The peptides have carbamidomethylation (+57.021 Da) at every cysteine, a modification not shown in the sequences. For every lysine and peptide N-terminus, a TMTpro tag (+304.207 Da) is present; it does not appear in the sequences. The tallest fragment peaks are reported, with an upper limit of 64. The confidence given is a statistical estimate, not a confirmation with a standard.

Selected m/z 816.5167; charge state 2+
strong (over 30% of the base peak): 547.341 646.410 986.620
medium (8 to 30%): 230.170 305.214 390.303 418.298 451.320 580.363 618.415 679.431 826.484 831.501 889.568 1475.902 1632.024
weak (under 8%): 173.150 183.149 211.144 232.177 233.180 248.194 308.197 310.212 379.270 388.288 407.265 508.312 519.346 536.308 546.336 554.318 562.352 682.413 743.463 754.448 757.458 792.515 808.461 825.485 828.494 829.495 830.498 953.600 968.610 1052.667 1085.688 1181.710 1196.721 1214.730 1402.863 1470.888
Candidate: IEVPPLVEK
Reliability: 99%
Other possibilities: none
Elemental formula: C64[13C]14H132N12[15N]4O20 | Calculated mass: 1631.0155 Da | Precursor mass error: +2.1 ppm | Share of listed intensity explained: 82% | Bond coverage: 8 of 8 | Protein: Ankyrin-2 isoform X1 (LOC103063352, A0A9F5IYP6) | Position in protein: 1569-1577 | Precursor neutral mass: 1631.019 Da | Stretches of unproven order: none
Fragment assignments:
y6 986.620
b2 547.341
b3 646.410
b1 418.298
y5 889.568
y1 451.320
parent 1632.024
y2 580.363
a1 390.303
tag ion 305.214
a3 618.415
y3 679.431
int. VPPL 407.265
int. PPLVE 536.308
a2 519.346
y7 1085.688
y4 792.515
int. PPL 308.197
b4 743.463
y8 1214.730
y6-H2O 968.610
b6 953.600
int. PL 211.144
b8 1181.710
b7 1052.667
y2-H2O 562.352
int. PL-CO 183.149
int. PLV 310.212
y8-H2O 1196.721

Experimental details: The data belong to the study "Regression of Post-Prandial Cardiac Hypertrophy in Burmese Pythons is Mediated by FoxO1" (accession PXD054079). Taxonomy: Python bivittatus. Sample conditions: material: heart ventricle tissue; mixed: pooled feeding timepoints (TMT multiplex). Digest: trypsin. For these measurements the instrument was Q Exactive HF-X. Fragment m/z values are singly charged equivalents where a charge could be assigned, and as recorded otherwise.